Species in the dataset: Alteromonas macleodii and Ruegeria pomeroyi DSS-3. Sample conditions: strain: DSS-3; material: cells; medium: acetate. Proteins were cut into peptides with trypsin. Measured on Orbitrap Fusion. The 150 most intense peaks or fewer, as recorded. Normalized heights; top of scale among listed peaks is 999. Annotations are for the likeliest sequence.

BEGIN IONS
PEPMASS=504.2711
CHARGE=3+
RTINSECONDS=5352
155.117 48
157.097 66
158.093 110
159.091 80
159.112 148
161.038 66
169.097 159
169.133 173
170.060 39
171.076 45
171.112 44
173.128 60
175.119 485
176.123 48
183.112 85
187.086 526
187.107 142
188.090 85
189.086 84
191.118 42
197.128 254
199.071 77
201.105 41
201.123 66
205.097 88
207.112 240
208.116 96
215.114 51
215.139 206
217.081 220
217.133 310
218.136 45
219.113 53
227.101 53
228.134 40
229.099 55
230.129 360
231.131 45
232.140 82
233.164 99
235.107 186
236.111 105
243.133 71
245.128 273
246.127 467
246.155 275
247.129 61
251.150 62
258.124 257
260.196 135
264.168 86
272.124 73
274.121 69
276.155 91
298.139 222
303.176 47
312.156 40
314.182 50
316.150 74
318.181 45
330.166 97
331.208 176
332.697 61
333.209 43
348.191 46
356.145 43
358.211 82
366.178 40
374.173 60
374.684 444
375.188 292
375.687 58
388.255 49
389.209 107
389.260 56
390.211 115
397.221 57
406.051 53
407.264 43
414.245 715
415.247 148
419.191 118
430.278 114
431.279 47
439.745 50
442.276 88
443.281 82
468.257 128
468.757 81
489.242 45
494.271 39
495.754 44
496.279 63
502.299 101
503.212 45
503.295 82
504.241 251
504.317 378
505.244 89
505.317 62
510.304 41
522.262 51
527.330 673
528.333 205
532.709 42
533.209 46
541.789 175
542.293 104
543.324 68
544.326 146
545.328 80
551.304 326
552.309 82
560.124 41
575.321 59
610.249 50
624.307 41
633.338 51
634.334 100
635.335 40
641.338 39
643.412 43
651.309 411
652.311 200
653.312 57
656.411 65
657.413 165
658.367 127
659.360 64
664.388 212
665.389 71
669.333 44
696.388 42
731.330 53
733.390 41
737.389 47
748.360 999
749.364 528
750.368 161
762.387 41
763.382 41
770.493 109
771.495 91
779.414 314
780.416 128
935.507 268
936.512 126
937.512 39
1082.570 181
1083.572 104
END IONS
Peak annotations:
m/z 158.093: y1-17
m/z 159.112: a2
m/z 169.097: b2-18
m/z 175.119: y1
m/z 176.123: y1+i
m/z 187.107: b2
m/z 246.155: y2
m/z 272.124: int. GVD
m/z 276.155: y5^2
m/z 298.139: b3-18
m/z 312.156: int. SEI-18
m/z 316.150: b3
m/z 318.181: int. IFG
m/z 330.166: int. SEI
m/z 332.697: y6^2
m/z 366.178: int. DIH
m/z 390.211: y7^2
m/z 397.221: y4-17
m/z 414.245: y4
m/z 415.247: y4+i
m/z 419.191: int. FGVD
m/z 439.745: y8^2
m/z 468.257: y9^2
m/z 468.757: y9^2+i
m/z 541.789: y10^2
m/z 542.293: y10^2+i
m/z 551.304: y5
m/z 552.309: y5+i
m/z 664.388: y6
m/z 665.389: y6+i
m/z 762.387: y7-17
m/z 779.414: y7
m/z 780.416: y7+i
m/z 935.507: y9
m/z 936.512: y9+i
m/z 937.512: y9+2i
m/z 1082.570: y10
m/z 1083.572: y10+i
Peptide matches:
1) VSEIFGVDIHPAAR | 99%
Formula: C68H107N19O20
Explained intensity: 29%
Bonds covered: 11 of 13
Source protein: Serine acetyltransferase (cysE, Q5LR82)
Order taken from the database: V1-S2, P11-A12